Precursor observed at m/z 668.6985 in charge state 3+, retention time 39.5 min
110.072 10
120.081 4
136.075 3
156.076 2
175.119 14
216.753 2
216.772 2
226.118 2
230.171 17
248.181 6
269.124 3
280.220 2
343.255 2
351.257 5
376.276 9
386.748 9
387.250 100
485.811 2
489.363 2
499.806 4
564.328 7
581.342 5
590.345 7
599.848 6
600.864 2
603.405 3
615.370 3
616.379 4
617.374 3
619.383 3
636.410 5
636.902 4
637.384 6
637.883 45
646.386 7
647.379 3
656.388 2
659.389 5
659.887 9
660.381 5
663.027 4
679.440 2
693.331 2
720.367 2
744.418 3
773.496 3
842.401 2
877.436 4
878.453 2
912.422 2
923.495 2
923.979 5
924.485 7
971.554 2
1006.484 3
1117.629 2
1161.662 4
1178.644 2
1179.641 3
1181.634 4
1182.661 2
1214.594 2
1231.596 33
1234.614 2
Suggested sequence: [TMT6plex]-K[TMT6plex]ADPQEAINC[Carbamidomethyl]LMR, probability 0.99
Elemental formula: C79[13C]8H148N22[15N]2O25S2 | Monoisotopic mass: 2003.0698 Da | Mass error: +1.9 ppm | Explained intensity: 47% | Bonds covered: 6 of 12 | Protein match: Alpha-soluble NSF attachment protein (Napa, P54921) | Protein positions: 94-106 | Measured neutral mass: 2003.074 Da | Order not shown by the fragments: K1-D3, P4-Q5, N9-M12
Identified fragments: 175.119 (y1), 226.118 (int PQ), 230.171 (tag ion), 387.250 (b3^2), 499.806 (b5^2), 564.328 (b6^2), 599.848 (b7^2), 647.379 (b8-H2O^2), 656.388 (b8^2), 663.027 (parent-NH3^3), 773.496 (b3), 877.436 (y7), 1006.484 (y8), 1231.596 (y10)

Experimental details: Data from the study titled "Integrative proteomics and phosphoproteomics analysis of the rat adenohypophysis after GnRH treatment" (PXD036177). The sample was obtained from Rattus norvegicus. Experimental condition: material: adenohypophysis; multiplexed conditions: negative control and GnRH (gonadorelin) treated. Digestion of the proteins employed trypsin. The fragmentation method was HCD, and the measurements were made on Q Exactive HF.